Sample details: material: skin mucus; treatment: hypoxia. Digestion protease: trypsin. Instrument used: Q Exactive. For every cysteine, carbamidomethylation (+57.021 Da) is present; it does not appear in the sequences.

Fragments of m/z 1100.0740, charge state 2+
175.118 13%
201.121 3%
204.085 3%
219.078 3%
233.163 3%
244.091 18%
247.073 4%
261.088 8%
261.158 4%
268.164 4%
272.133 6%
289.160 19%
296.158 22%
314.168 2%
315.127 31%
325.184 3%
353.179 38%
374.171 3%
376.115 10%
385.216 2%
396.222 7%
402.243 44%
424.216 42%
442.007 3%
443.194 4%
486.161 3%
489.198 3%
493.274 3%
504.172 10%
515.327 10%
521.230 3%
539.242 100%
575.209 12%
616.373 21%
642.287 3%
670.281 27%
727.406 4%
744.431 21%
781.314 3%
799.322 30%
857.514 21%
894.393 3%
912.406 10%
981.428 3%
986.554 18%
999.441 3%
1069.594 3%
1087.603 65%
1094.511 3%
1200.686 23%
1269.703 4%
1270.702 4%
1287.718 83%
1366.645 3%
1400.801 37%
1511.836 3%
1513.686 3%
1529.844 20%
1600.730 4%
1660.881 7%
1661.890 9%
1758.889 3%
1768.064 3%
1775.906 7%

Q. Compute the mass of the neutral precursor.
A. 2198.133 Da, from (m/z − 1.00728) × 2.

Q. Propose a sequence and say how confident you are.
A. [Gln->pyro-Glu]-QLAGADMEISITELQTILNR
Conf.: almost certain, 99%
Close rivals: nothing close

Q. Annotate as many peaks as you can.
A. {"175.118": "y1+", "289.160": "y2+", "402.243": "y3+", "515.327": "y4+", "616.373": "y5+", "744.431": "y6+", "857.514": "y7+", "986.554": "y8+", "1087.603": "y9+", "1200.686": "y10+", "1287.718": "y11+", "1400.801": "y12+", "1529.844": "y13+", "1660.881": "y14+", "1775.906": "y15+", "296.158": "b3+", "353.179": "b4+", "424.216": "b5+", "539.242": "b6+", "670.281": "b7+", "799.322": "b8+", "912.406": "b9+", "999.441": "b10+", "272.133": "y2-NH3+", "385.216": "y3-NH3+", "727.406": "y6-NH3+", "1069.594": "y9-H2O+", "1269.703": "y11-H2O+", "1270.702": "y11-NH3+", "1511.836": "y13-H2O+", "1758.889": "y15-NH3+", "521.230": "b6-H2O+", "781.314": "b8-H2O+", "894.393": "b9-H2O+", "981.428": "b10-H2O+", "1094.511": "b11-H2O+", "268.164": "a3+", "325.184": "a4+", "396.222": "a5+", "642.287": "a7+", "201.121": "internal IS", "219.078": "internal DM-CO", "244.091": "internal GAD", "247.073": "internal DM", "261.088": "internal ME", "315.127": "internal AGAD", "374.171": "internal MEI", "376.115": "internal DME", "489.198": "internal DMEI", "1661.890": "y14+ 13C"}

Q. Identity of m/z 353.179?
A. m/z 353.179, ion b4+, the first 4 residues (QLAG), charge 1+.